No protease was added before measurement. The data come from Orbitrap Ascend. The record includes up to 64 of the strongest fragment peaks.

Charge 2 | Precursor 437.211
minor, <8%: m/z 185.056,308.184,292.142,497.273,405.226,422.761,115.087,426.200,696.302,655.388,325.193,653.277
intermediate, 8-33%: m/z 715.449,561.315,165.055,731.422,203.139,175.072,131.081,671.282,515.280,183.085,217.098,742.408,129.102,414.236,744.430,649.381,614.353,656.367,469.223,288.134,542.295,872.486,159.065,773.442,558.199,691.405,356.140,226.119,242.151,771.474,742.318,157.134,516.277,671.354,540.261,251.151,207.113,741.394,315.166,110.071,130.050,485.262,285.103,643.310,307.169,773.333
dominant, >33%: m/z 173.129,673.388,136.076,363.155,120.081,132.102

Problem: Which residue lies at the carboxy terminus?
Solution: The residue is leucine or isoleucine (L/I).

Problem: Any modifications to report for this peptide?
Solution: The answer is yes: oxidation on M4.

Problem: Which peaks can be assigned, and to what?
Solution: y1 +L = 132.102, y2 +A = 203.139, y6 = 671.354, b5 = 558.199, b6 +L = 671.282, b7 +A = 742.318, b2-H2O = 185.056, b6-H2O = 653.277, a2 = 175.072, H immonium = 110.071

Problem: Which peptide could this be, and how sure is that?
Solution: DSAM(+15.99)HLAL
Posterior probability: 98%
Also possible: none close

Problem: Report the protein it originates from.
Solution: Nuclear factor NF-kappa-B p100 subunit (NFKB2, Q00653), residues 561 to 568.

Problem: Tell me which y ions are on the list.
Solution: y1, y2 and y6.

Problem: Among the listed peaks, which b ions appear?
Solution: b5, b6 and b7.